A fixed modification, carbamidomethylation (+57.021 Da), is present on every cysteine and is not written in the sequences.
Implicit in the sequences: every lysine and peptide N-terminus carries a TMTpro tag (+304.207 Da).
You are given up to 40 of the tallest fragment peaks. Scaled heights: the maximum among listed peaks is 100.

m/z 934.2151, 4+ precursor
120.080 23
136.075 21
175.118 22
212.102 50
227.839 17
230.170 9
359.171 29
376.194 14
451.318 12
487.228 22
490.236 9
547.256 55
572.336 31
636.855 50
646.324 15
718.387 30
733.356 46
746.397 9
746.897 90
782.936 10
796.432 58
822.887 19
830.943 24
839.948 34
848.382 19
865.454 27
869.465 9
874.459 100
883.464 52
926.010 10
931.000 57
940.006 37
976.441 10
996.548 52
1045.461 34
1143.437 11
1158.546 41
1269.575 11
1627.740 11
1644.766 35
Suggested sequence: KYQDEYGVSSIIPNFQIS(ph)QDSVGNSNR (99%)
PTMs: phosphorylation on S18
Calculated monoisotopic mass: 3732.8282 Da
Intensity explained: 90%
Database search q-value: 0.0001
Source protein: E3 ubiquitin-protein ligase RNF138 (RNF138, Q8WVD3)
Protein positions: 107-133
Taxon: Homo sapiens
Precursor neutral mass: 3732.831 Da
Order not fixed by the main ion series: K1-D4, P13-I17, S25-N26
Peak identities:
120.080 23 imm(F)
136.075 21 imm(Y)
175.118 22 y1
212.102 50 internal PN
227.839 17 ?
230.170 9 ?
359.171 29 y3-NH3
376.194 14 y3
451.318 12 ?
487.228 22 internal PNFQ
490.236 9 y4
547.256 55 y5
572.336 31 b4++
636.855 50 b5++
646.324 15 y6
718.387 30 b6++
733.356 46 y7
746.397 9 ?
746.897 90 b7++
782.936 10 ?
796.432 58 b8++
822.887 19 y15-H3PO4++
830.943 24 b9-H2O++
839.948 34 b9++
848.382 19 y8
865.454 27 ?
869.465 9 ?
874.459 100 b10-H2O++
883.464 52 b10++
926.010 10 ?
931.000 57 b11-H2O++
940.006 37 b11++
976.441 10 y9
996.548 52 b12++
1045.461 34 y10-H3PO4
1143.437 11 y10
1158.546 41 y11-H3PO4
1269.575 11 ?
1627.740 11 ?
1644.766 35 y15-H3PO4

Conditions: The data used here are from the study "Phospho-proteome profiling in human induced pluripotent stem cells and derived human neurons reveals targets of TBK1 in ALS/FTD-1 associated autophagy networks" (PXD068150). This one is from Homo sapiens. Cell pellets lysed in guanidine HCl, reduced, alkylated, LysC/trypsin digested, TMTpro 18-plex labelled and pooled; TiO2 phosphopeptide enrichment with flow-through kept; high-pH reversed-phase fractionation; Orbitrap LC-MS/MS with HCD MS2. Sample conditions: method: TMTpro 18-plex, Orbitrap HCD MS2. Proteins were cut into peptides with trypsin. Fragmentation by HCD.